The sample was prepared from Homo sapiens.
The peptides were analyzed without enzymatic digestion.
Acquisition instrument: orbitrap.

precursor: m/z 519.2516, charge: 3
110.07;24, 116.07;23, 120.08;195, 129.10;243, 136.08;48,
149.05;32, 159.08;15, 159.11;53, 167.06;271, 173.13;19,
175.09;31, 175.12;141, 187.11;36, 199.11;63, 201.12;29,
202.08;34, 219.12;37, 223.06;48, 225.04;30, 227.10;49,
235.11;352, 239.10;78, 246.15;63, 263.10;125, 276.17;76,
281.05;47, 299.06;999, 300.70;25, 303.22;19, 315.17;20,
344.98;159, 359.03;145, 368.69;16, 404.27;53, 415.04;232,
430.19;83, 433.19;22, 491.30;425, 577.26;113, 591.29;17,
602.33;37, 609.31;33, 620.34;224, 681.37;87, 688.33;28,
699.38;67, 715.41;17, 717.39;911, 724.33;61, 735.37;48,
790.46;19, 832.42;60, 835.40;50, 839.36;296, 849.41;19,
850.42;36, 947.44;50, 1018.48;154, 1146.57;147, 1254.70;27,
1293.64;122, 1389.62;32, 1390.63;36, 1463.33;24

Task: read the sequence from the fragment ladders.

Precursor m/z = 519.2516, charge = 3+, neutral mass = 1554.733 Da.

The y series is read from the C-terminus and starts from water plus a proton (19.018):
y1 175.12: +156.10 = R
y2 303.22: +128.10 = K
y3 404.27: +101.05 = T
y4 491.30: +87.03 = S
y5 620.34: +129.04 = E
y6 717.39: +97.05 = P
y7 832.42: +115.03 = D
y8 947.44: +115.02 = D
y9 1018.48: +71.04 = A
y10 1146.57: +128.09 = K
y11 1293.64: +147.07 = F
From the last y ion to the whole peptide (MH+): 262.10 = possibly D + F, or M + M

The b ladder begins at 1.007 (a proton) and is read from the N-terminus:
b2 263.10: +262.09 = possibly D + F, or M + M
b? 609.31: +346.21 = a stretch that the mass alone does not identify
b? 724.33: +115.02 = D
b? 839.36: +115.03 = D

Together the steps give <gap 262.09>FKADDPESTKR, with each open stretch written as its mass.

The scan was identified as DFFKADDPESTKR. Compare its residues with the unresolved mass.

DF accounts for the 262.09 gap (calc. 262.095).
Whole peptide: calculated 1554.731 Da, measured 1554.733.

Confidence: confident
Annotation:
175.12  y1+
303.22  y2+
404.27  y3+
491.30  y4+
246.15  y4++
620.34  y5+
717.39  y6+
832.42  y7+
947.44  y8+
1018.48  y9+
1146.57  y10+
1293.64  y11+
263.10  b2+
609.31  b5+
724.33  b6+
839.36  b7+
602.33  y5-H2O+
699.38  y6-H2O+
591.29  b5-H2O+
235.11  a2+
199.11  int PE-CO
227.10  int PE
276.17  int FK
315.17  int KAD
430.19  int KADD
120.08  immonium F